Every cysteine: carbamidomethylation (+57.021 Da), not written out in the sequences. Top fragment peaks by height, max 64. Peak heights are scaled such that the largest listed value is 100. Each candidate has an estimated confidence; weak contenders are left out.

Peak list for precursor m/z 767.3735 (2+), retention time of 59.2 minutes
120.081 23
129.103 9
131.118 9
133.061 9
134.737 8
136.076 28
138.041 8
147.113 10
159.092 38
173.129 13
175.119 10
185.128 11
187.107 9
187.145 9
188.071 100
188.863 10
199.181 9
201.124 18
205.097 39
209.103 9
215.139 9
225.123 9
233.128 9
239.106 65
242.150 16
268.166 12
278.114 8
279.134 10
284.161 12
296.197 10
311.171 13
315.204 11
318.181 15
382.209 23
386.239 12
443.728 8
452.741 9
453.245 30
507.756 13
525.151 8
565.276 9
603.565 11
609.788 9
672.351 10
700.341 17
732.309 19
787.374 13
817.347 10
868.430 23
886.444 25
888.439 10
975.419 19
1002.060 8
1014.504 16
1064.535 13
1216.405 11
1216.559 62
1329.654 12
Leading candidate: LQGTHYSVQSDIW
Chance of being right: 99%
Also possible: none close
Modified residues: none; Formula: C69H100N18O22; Bonds covered: 7 of 12; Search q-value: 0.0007; Measured neutral mass: 1532.732 Da
Explained peaks:
  136.076 Imm-Y
  159.092 Imm-W
  205.097 y1
  225.123 b2-NH3
  242.150 b2
  318.181 y2
  382.209 b4-H2O
  443.728 b8++
  507.756 b9++
  672.351 a6
  700.341 b6
  787.374 b7
  868.430 b8-H2O
  886.444 b8
  1014.504 b9
  1216.559 b11
  1329.654 b12

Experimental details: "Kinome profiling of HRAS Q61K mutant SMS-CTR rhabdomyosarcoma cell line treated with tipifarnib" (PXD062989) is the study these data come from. Source species: Homo sapiens. Study of adaptive kinome responses to the farnesyltransferase inhibitor tipifarnib in an HRAS Q61K mutant fusion-negative rhabdomyosarcoma cell line. Cells were exposed to 100 nM tipifarnib for 24 or 48 hours, and active kinases were captured by multiplexed kinase inhibitor beads for LC-MS profiling. The protein sample was treated with trypsin for digestion. For these measurements the instrument was Q Exactive HF and fragmentation was done by HCD.